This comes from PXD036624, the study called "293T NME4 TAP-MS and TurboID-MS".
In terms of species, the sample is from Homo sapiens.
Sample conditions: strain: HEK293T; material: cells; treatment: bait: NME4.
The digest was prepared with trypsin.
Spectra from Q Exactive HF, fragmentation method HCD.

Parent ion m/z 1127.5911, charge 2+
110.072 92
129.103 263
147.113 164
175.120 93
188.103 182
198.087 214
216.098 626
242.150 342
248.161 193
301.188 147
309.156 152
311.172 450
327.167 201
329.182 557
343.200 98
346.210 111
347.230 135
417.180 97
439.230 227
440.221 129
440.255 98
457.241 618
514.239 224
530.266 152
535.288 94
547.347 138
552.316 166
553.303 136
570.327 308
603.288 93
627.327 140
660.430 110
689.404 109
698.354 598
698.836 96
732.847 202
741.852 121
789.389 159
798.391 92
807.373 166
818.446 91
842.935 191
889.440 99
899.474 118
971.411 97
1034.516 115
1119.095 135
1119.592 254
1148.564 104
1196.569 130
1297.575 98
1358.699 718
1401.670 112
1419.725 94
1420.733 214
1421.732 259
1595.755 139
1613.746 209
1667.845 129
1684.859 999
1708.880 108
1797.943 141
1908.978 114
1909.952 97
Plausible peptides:
1. NTIQLPTQPLNSEEWDKLK, secure, 99%
Molecular formula: C100H160N26O33 | Intensity explained: 60% | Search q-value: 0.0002 | Protein match: Mitochondrial ribonuclease P catalytic subunit (PRORP, O15091) | Organism: Homo sapiens | Order not shown by the fragments: N1-T2, P6-Q8, P9-L10, S12-E13, W15-L18
Ions assigned: y1-H2O 129.103, y1 147.113, a2 188.103, b2-H2O 198.087, b2 216.098, int(IQ) 242.150, a3 301.188, int(PTQ-H2O) 309.156, b3-H2O 311.172, int(PTQ) 327.167, b3 329.182, int(TIQ) 343.200, b4-H2O 439.230, int(QLPT) 440.255, b4 457.241, b5-H2O 552.316, b5-NH3 553.303, b5 570.327, y5 689.404, y6 818.446, y14++ 842.935, y15++ 899.474, y8 1034.516, y9 1148.564, y11 1358.699, b13-NH3 1419.725, y14-NH3 1667.845, y14 1684.859, y15 1797.943, y16-NH3 1908.978